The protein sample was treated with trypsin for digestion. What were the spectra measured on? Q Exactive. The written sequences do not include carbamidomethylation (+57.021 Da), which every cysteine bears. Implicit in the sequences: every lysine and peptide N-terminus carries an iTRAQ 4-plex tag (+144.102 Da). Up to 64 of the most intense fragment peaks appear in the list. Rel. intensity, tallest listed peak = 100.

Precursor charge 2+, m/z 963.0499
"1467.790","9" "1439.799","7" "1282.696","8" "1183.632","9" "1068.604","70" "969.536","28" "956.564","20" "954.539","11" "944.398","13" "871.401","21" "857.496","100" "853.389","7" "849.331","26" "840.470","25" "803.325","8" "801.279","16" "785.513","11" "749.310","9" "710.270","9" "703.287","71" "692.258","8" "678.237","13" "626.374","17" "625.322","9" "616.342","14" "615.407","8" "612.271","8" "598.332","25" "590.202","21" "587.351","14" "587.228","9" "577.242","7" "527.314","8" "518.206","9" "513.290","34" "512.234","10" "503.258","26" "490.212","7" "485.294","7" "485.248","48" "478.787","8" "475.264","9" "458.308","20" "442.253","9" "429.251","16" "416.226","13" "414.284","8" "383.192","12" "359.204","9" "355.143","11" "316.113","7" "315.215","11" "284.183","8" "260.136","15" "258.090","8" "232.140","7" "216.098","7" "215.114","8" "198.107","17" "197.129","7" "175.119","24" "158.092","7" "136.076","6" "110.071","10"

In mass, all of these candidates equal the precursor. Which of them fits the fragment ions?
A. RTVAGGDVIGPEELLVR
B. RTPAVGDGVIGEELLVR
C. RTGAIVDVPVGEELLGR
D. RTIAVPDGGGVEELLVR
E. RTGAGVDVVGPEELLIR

C

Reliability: confident
Labelled peaks: 158.092 is y1-NH3; 175.119 is y1; 197.129 is internal VP; 215.114 is y2-NH3; 232.140 is y2; 316.113 is internal GEE; 383.192 is internal PVGE; 442.253 is b3-NH3; 458.308 is y4; 478.787 is b8^2+; 512.234 is internal PVGEE; 513.290 is b4-NH3; 527.314 is b9^2+; 587.351 is y5; 625.322 is internal PVGEEL; 626.374 is b5-NH3; 840.470 is b7-NH3; 857.496 is b7; 954.539 is precursor-NH3^2+; 956.564 is b8; 969.536 is y9; 1068.604 is y10; 1183.632 is y11; 1282.696 is y12; 1439.799 is a13; 1467.790 is b13